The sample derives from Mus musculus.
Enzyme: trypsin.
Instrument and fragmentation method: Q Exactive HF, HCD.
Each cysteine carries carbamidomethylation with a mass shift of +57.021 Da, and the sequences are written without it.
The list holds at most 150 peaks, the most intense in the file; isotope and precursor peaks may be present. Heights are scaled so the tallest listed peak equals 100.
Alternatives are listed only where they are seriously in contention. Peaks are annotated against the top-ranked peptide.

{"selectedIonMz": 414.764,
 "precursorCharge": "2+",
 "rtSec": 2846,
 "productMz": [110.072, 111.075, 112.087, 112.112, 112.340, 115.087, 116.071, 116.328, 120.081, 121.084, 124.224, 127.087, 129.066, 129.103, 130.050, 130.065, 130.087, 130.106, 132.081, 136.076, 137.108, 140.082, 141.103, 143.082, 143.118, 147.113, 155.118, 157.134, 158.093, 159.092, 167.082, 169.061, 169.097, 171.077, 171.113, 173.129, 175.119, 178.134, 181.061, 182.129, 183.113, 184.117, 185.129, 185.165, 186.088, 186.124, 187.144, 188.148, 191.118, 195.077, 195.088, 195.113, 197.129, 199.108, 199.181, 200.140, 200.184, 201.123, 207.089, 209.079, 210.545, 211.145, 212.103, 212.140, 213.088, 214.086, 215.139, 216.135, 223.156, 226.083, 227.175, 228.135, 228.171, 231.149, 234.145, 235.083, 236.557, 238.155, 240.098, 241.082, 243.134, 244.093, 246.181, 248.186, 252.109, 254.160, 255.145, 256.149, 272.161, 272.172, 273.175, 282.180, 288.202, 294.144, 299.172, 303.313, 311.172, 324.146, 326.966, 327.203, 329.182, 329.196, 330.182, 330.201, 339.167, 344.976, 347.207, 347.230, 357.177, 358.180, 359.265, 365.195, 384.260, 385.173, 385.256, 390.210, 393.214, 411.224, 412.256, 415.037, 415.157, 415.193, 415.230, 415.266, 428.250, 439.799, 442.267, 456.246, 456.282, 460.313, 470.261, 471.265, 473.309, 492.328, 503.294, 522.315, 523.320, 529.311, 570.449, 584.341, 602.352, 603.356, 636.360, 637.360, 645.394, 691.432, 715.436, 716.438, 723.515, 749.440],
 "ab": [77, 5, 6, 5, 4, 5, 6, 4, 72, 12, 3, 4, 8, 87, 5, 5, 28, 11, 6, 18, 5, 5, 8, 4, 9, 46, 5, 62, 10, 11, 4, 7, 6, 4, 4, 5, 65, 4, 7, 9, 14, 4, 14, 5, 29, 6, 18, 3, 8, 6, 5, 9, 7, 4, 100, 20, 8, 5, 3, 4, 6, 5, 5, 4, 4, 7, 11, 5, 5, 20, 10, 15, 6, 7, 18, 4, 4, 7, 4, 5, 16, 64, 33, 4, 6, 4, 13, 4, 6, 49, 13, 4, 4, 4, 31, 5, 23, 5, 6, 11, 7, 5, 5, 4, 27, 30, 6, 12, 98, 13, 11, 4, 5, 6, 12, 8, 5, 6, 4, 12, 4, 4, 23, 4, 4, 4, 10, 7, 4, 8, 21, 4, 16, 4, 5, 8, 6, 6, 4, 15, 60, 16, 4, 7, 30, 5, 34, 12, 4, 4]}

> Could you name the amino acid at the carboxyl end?
Lysine (K).

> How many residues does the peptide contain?
Length: 7 residues.

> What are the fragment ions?
y_1+ +K = 147.113 | y_2+ +V = 246.181 | y_3+ +L = 359.265 | y_4+ +N = 473.309 | y_5+ +E = 602.352 | y_6+ +I = 715.436 | b_2+ +II = 227.175 | b_4+ +EN = 470.261 | y_1-H2O+ = 129.103 | y_1-NH3+ = 130.087 | y_2-H2O+ = 228.171 | y_4-NH3+ = 456.282 | y_5-H2O+ = 584.341 | a_2+ = 199.181 | a_4+ = 442.267 | int NLV = 327.203 | int IEN-H2O = 339.167 | int IEN = 357.177 | int ENLV = 456.246 | a_2+ isotope = 200.184 | int IEN isotope = 358.180 | b_4+ isotope = 471.265 | y_5+ isotope = 603.356 | y_6+ isotope = 716.438

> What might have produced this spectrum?
IIENLVK (confident, 99%)

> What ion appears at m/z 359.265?
It is y_3+ at m/z 359.265: the last 3 residues (LVK), charge 1+.

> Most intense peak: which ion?
The peak at m/z 199.181 is the ion a_2+, which here means the first 2 residues (II), charge 1+, minus CO.